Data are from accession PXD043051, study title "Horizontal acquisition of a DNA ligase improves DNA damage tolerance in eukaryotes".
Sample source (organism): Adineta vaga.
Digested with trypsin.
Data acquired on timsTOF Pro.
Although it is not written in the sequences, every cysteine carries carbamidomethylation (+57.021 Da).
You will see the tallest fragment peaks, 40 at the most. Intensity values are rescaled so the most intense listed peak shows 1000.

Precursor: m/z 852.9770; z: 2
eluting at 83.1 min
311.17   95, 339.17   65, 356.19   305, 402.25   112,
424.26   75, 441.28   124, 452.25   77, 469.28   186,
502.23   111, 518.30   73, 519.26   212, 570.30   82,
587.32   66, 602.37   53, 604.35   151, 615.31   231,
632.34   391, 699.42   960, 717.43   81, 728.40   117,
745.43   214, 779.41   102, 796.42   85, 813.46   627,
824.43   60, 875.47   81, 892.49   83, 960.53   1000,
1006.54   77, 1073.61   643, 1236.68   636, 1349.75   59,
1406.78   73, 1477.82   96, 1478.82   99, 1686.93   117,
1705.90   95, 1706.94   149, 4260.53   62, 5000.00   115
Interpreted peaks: 602.37: y5 | 699.42: y6 +P | 813.46: y7 +N | 960.53: y8 +F | 1073.61: y9 +I | 1236.68: y10 +Y | 1349.75: y11 +L | 1406.78: y12 +G | 1477.82: y13 +A | 356.19: b4 | 469.28: b5 +L | 632.34: b6 +Y | 745.43: b7 +I | 892.49: b8 +F | 1006.54: b9 +N | 339.17: b4-NH3 | 452.25: b5-NH3 | 615.31: b6-NH3 | 728.40: b7-NH3 | 875.47: b8-NH3 | 441.28: a5 | 604.35: a6 | 717.43: a7 | 1478.82: y13 isotope
Plausible peptides:
* INAGLYIFNPTIVNR, probability 90%
* NIAGLYIFNPTIVNR, probability 5%
Two adjacent residues could be the other way round.
Elemental formula: C79H125N21O21 | Calculated mass: 1703.9359 Da | Precursor mass error: +2.1 ppm | Bonds covered: 9 of 14 | Observed mass: 1703.939 Da | Order not fixed by the main ion series: I1-N2, T11-R15